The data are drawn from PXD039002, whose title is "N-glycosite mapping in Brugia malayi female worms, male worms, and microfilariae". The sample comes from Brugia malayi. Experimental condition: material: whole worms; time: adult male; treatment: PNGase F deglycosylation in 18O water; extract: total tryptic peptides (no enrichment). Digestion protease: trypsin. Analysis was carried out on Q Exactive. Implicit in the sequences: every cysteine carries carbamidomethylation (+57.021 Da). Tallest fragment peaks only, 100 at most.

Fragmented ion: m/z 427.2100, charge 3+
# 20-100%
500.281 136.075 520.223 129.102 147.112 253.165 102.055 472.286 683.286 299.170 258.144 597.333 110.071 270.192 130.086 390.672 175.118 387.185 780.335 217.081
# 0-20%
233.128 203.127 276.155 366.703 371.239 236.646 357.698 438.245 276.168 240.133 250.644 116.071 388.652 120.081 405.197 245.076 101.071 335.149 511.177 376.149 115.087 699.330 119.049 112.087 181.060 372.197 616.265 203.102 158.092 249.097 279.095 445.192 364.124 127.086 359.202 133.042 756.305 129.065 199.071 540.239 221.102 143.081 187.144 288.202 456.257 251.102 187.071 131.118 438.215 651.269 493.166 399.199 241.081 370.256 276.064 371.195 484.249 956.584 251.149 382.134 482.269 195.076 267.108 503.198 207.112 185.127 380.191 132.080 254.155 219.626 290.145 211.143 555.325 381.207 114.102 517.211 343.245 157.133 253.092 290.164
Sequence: LRTEPYDEEK - 0.99
Chemical formula: C55H86N14O21 | Monoisotopic mass: 1278.6092 Da | Precursor error: -0.8 ppm | Backbone bonds with an ion: 8 of 9 | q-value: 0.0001
Ion assignments: y1 147.112; y2 276.155; y3 405.197; y3 2+ 203.102; y4 520.223; y5 683.286; y6 780.335; y6 2+ 390.672; b2 270.192; b3 371.239; b4 500.281; b4 2+ 250.644; b5 597.333; b5 2+ 299.170; b7 2+ 438.215; y1-H2O 129.102; y1-NH3 130.086; y2-H2O 258.144; y3-H2O 387.185; y4-NH3 503.198; b2-NH3 253.165; b2-NH3 2+ 127.086; b4-H2O 482.269; b5-H2O 2+ 290.164; a3 343.245; a4 472.286; internal DE-CO 217.081; internal DE 245.076; internal YD-CO 251.102; internal YD 279.095; internal PYD 376.149; internal RTEP 484.249; E immonium 102.055; R-NH3 immonium 112.087; Y immonium 136.075